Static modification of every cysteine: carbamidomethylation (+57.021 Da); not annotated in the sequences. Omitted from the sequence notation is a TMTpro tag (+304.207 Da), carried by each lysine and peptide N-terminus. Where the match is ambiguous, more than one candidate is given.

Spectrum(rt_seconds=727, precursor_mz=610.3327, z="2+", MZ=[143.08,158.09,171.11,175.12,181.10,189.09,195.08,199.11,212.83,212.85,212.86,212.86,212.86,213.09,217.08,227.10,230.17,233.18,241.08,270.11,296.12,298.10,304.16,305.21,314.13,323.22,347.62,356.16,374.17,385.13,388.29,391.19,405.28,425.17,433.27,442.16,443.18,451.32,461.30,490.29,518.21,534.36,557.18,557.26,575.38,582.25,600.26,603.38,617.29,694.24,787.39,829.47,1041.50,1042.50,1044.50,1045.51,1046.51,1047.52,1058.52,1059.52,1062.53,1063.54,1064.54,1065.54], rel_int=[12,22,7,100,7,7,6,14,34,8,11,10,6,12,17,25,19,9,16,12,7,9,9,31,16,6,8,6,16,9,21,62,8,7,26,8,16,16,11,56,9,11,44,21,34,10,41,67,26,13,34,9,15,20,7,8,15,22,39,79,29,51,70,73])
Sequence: QGLPESER
ID confidence: very strong
Also possible: n/a
Molecular formula: C45[13C]7H87N13[15N]2O18; Error: -1.7 ppm; Source protein: Leucine zipper protein 1 (Luzp1, G3V7L9); Position in protein: 1049-1056; Organism: Rattus norvegicus; Order not fixed by the main ion series: P4-E5
Peak annotations: [(175.12, "y1"), (304.16, "y2"), (391.19, "y3"), (617.29, "y5"), (787.39, "y7"), (433.27, "b1"), (490.29, "b2"), (603.38, "b3"), (829.47, "b5"), (158.09, "y1-NH3"), (374.17, "y3-NH3"), (600.26, "y5-NH3"), (405.28, "a1"), (575.38, "a3"), (296.12, "internal PES-H2O"), (314.13, "internal PES"), (443.18, "internal PESE"), (305.21, "intact tag")]

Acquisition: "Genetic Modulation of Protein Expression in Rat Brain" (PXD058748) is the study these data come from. Organism: Rattus norvegicus. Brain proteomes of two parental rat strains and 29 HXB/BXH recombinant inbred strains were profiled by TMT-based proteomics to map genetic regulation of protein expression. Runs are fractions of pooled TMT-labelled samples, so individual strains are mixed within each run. The sample: material: whole brain. Cleaved with trypsin. Spectra were acquired by HCD fragmentation; the instrument was Orbitrap Fusion.